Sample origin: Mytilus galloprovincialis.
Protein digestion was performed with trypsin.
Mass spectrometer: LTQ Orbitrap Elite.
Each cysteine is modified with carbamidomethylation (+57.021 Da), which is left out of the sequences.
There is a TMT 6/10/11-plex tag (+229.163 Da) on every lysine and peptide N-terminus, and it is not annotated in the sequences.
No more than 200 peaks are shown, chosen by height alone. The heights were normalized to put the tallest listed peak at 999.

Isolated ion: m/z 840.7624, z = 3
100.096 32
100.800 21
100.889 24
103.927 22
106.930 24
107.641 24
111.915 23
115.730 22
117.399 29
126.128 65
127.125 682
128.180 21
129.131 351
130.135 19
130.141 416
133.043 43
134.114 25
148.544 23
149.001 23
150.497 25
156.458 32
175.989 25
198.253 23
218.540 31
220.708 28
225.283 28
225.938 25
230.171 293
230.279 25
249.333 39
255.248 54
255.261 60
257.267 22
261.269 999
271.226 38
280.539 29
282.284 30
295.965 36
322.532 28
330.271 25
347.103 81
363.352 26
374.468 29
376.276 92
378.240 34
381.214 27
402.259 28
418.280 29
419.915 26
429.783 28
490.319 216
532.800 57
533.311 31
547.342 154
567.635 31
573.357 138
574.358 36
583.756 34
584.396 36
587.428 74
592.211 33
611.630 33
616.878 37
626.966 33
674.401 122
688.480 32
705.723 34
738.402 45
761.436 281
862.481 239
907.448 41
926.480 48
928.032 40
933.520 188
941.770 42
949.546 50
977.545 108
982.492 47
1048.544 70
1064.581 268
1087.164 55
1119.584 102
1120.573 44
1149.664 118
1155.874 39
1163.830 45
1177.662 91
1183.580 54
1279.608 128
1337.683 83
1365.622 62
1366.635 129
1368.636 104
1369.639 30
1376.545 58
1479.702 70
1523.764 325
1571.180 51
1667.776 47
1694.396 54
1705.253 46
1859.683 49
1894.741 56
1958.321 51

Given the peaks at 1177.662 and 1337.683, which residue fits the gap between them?
Observed difference: 160.021. Matching residue: cysteine (C) with carbamidomethylation. Residue mass: 160.031.

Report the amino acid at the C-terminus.
Lysine, symbol K.

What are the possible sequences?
{"KTCESICADATSTM(+15.99)NK": "99%"}

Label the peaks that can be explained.
reporter at 127.125, reporter at 130.141, reporter at 129.131, b9 at 1523.764, intact tag at 230.171, y5-CH4SO at 761.436, b5 at 1064.581, y6-CH4SO at 862.481, y2 at 490.319, y7-CH4SO at 933.520, y3-CH4SO at 573.357, y10-CH4SO at 1279.608, y4-CH4SO at 674.401, a6 at 1149.664, b4 at 977.545, y9-CH4SO at 1119.584, y1 at 376.276, b6 at 1177.662, b7 at 1337.683, internal CAD at 347.103, b1 at 587.428, y8-CH4SO at 1048.544, reporter at 126.128, b5++ at 532.800, y9 at 1183.580, y6 at 926.480, y4 at 738.402, imm(C(cam)) at 133.043, y3-CH4SO isotope at 574.358, b2 at 688.480, reporter at 130.135

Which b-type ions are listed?
b1, b2, b4, b5, b6, b7 and b9.

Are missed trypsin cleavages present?
Missed cleavages: 1; C-terminal to K1.